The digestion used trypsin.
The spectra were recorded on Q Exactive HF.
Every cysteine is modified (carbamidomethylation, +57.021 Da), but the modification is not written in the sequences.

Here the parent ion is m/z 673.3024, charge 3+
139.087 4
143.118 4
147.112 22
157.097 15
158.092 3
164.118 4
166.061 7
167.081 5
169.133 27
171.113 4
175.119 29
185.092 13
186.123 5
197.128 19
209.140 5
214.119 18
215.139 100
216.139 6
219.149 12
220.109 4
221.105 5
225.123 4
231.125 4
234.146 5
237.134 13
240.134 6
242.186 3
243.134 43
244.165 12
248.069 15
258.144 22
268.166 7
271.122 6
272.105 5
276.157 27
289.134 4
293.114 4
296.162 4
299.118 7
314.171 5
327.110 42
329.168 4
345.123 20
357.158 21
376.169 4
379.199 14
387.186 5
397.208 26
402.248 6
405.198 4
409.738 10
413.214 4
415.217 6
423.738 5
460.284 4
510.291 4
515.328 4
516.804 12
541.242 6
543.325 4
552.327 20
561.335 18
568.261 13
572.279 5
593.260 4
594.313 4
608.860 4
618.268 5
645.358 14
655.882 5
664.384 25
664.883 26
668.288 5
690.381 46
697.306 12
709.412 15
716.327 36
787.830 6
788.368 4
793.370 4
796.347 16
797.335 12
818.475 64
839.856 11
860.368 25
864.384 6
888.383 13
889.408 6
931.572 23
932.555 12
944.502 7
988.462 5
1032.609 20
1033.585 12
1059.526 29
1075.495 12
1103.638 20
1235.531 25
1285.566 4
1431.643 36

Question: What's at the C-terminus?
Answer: Residue: lysine (K).

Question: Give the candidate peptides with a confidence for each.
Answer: LEPSCPVCSKYEYEEK
Probability: 99%
Other contenders: none

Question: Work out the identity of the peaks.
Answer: 147.112 y1, 276.157 y2, 405.198 y3, 568.261 y4, 697.306 y5, 860.368 y6, 988.462 y7, 1075.495 y8, 1235.531 y9, 618.268 y9^2, 1431.643 y11, 716.327 y11^2, 796.347 y12^2, 839.856 y13^2, 888.383 y14^2, 243.134 b2, 258.144 y2-H2O, 387.186 y3-H2O, 787.830 y12-NH3^2, 225.123 b2-H2O, 215.139 a2, 327.110 internal-PSC-H2O, 345.123 internal-PSC, 357.158 internal-CPV, 379.199 internal-SKY, 541.242 internal-PSCPV

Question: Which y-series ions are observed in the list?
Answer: y1, y2, y3, y4, y5, y6, y7, y8, y9, y11, y12, y13 and y14.

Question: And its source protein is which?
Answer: C1q domain-containing protein (DPMN_133618, A0A9D4FY88), residues 20 to 35.

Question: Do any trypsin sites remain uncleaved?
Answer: Missed cleavages: 1; C-terminal to K10.